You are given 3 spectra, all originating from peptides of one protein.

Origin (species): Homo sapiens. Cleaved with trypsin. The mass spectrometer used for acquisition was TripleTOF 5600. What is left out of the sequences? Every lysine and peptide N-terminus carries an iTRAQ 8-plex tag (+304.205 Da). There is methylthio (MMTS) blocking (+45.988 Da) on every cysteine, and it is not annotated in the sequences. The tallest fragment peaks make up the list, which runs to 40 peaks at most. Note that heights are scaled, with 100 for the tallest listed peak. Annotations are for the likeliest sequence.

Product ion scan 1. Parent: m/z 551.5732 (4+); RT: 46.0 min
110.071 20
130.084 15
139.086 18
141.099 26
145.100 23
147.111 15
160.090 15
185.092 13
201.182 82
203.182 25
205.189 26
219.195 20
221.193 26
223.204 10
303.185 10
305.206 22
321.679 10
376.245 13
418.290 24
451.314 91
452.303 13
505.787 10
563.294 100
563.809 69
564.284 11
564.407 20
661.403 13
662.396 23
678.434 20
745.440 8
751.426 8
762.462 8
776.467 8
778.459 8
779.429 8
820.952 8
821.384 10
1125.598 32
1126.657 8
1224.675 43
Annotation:
y(1) 451.314
y(2) 564.407
y(3) 678.434
b(4) 762.462
b(6)++ 505.787
b(7) 1125.598
b(7)++ 563.294
b(8) 1224.675
b(4)-NH3 745.440
Peptide matches:
  FRGPFTDVVTTNLK (99%)

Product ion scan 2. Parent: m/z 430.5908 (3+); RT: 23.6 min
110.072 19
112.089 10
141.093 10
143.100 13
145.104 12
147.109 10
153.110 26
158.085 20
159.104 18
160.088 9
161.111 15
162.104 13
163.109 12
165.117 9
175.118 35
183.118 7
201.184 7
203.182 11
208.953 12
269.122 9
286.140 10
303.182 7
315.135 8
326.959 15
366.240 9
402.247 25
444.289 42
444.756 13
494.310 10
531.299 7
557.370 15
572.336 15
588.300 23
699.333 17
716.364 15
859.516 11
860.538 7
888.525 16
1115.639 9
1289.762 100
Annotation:
y(1) 175.118
y(2) 303.182
y(3) 402.247
y(5) 588.300
y(6) 716.364
b(5) 888.525
b(5)++ 444.756
b(7) 1115.639
y(5)-NH3++ 286.140
y(6)-NH3 699.333
b(2)-NH3 557.370
Peptide matches:
  RLQGEVQR (99%)

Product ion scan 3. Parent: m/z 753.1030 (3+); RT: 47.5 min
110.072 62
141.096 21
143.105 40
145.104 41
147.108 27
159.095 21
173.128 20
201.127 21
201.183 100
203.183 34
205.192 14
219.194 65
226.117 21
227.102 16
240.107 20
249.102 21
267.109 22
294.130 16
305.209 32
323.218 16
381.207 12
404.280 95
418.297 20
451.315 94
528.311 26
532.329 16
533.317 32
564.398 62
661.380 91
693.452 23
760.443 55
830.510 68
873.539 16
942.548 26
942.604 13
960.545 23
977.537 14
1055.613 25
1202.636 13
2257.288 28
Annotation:
y(1) 451.315
y(2) 564.398
y(3) 693.452
y(4) 830.510
y(6) 1055.613
y(6)++ 528.311
b(1) 404.280
b(2) 533.317
b(3) 661.380
b(4) 760.443
b(5) 873.539
b(6)-H2O 942.548
precursor 2257.288
int. PQ 226.117
int. EP 227.102
int. HE 267.109
H immonium 110.072
tag ion 305.209
Peptide matches:
  VEQVLSLEPQHELK (99%)

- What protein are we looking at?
  Vesicle-associated membrane protein-associated protein B/C (VAPB, O95292).

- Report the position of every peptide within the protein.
  VEQVLSLEPQHELK (4-17), FRGPFTDVVTTNLK (18-31), RLQGEVQR (175-182).

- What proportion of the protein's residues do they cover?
  Covered residues: 36/243 (15%).